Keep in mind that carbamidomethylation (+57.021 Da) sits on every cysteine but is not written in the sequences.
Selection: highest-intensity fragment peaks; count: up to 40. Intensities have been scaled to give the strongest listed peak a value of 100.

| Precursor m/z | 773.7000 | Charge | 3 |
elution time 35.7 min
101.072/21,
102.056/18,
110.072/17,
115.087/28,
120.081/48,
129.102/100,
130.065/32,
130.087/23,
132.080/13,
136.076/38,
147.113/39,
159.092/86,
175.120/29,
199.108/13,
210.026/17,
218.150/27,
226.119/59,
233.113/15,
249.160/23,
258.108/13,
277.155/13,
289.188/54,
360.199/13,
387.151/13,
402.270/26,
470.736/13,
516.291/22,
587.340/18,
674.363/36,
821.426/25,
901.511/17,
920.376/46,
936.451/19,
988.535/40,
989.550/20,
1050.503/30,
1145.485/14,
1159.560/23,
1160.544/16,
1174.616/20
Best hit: FKDDANNDPQWSEEQLIAAK [probable]
Chemical formula: C101H151N27O36
Calculated monoisotopic mass: 2318.0815 Da
Share of listed intensity explained: 52%
Bonds covered: 8 of 19
From protein: Bifunctional phosphoribosylaminoimidazole carboxylase/phosphoribosylaminoimidazole succinocarboxamide synthetase (PAICS, P22234)
Residues: 130-149
Organism: Homo sapiens
Stretches of unproven order: F1-D8, P9-Q10, E13-L16
What each peak is: 147.11 (y1); 218.15 (y2); 289.19 (y3); 402.27 (y4); 901.51 (y8); 988.54 (y9); 1174.62 (y10); 920.38 (b8); 1145.49 (b10); 129.10 (y1-H2O); 130.09 (y1-NH3); 387.15 (internal EEQ); 101.07 (Imm-Q); 102.06 (Imm-E); 120.08 (Imm-F); 159.09 (Imm-W)

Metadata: The sample was obtained from Homo sapiens. Peptides were fragmented with HCD.